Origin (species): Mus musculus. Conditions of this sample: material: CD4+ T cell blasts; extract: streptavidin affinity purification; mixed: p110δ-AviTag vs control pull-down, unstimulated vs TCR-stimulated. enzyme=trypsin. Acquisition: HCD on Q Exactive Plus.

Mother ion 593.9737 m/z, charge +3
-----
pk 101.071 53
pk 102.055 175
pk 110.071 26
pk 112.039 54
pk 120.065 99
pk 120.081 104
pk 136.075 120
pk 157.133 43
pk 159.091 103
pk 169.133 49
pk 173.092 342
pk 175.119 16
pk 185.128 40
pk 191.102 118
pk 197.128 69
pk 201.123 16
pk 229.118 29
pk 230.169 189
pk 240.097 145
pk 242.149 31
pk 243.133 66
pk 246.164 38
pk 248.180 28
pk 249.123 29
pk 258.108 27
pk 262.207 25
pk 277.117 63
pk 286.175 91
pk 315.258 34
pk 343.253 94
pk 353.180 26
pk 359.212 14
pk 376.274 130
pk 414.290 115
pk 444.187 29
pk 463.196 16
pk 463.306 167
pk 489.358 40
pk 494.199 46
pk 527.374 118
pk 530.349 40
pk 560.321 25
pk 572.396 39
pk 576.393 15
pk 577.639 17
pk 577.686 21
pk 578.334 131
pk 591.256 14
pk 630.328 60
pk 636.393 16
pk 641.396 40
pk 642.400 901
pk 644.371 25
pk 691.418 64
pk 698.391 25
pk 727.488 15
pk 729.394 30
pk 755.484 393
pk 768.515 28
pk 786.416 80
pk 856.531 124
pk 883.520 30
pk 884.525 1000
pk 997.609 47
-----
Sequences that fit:
1. [+42.0106]-SQWFELQQLDSK[+229.1629]	99%
Modified residues: acetylation on the N-terminus and a TMT 6/10/11-plex tag on K12; Chemical formula: C78[13C]4H123N18[15N]O25; Mass error: -2.8 ppm; Explained intensity: 22%; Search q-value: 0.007; Neutral mass: 1778.899 Da
Ions assigned: 376.27: y1 | 463.31: y2 | 578.33: y3 | 691.42: y4 | 258.11: b2 | 444.19: b3 | 591.26: b4 | 560.32: y3-H2O | 240.10: b2-H2O | 102.06: a1 | 101.07: Q immonium | 120.08: F immonium | 159.09: W immonium | 230.17: tag ion